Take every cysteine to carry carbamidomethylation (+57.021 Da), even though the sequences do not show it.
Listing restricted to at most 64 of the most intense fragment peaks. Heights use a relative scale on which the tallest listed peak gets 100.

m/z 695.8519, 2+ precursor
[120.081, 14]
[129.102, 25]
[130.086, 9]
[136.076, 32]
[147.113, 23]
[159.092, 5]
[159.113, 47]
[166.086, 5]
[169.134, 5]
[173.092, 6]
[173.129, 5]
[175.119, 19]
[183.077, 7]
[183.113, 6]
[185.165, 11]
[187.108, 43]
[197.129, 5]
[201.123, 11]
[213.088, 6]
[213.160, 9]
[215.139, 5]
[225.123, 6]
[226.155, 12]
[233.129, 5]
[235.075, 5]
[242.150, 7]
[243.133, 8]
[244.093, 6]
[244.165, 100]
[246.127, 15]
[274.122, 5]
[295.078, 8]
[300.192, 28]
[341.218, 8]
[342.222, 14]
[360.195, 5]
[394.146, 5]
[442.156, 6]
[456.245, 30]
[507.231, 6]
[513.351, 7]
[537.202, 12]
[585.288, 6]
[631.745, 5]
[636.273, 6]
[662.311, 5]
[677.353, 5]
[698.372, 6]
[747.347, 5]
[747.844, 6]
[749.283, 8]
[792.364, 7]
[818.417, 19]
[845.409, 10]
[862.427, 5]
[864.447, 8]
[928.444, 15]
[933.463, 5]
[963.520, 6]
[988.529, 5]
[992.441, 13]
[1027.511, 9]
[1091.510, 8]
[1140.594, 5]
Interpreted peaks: {"244.165": "y2+", "159.113": "a2+", "187.108": "b2+", "456.245": "y4+", "300.192": "b3+", "129.102": "y1-H2O+", "147.113": "y1+", "928.444": "y8-CH4SO+", "992.441": "y8+", "537.202": "internal M(ox)M(ox)LE", "226.155": "y2-H2O+", "185.165": "internal VL-CO", "845.409": "y7+", "1027.511": "y9-CH4SO+", "130.086": "y1-NH3+", "213.160": "internal VL", "1091.510": "y9+", "243.133": "internal LE", "295.078": "internal M(ox)M(ox)", "585.288": "y5+", "698.372": "y6+", "225.123": "internal LE-H2O", "213.088": "internal PD", "507.231": "internal LVM(ox)M(ox)", "394.146": "internal VM(ox)M(ox)", "1140.594": "y10-CH4SO+", "360.195": "internal LVM(ox)", "215.139": "internal LE-CO"}
Rank 1: SVLVM(ox)M(ox)LEPDPK
Probability: 99%
PTMs: oxidation on M5 and oxidation on M6 | Formula: C60H103N13O20S2 | Explained intensity: 62% | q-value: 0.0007 | Source protein: Membrane-associated tyrosine- and threonine-specific cdc2-inhibitory kinase (PKMYT1, Q99640) | Location: 334-345 | Organism: Homo sapiens | Measured neutral mass: 1389.689 Da

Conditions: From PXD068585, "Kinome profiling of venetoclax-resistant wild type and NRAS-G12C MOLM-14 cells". The material is from Homo sapiens. Sample conditions: strain: MOLM-14; material: cells; genotype: NRAS G12C; extract: multiplexed kinase inhibitor bead enrichment. For digestion, trypsin was used. The instrument was Q Exactive HF, and the fragmentation method was HCD.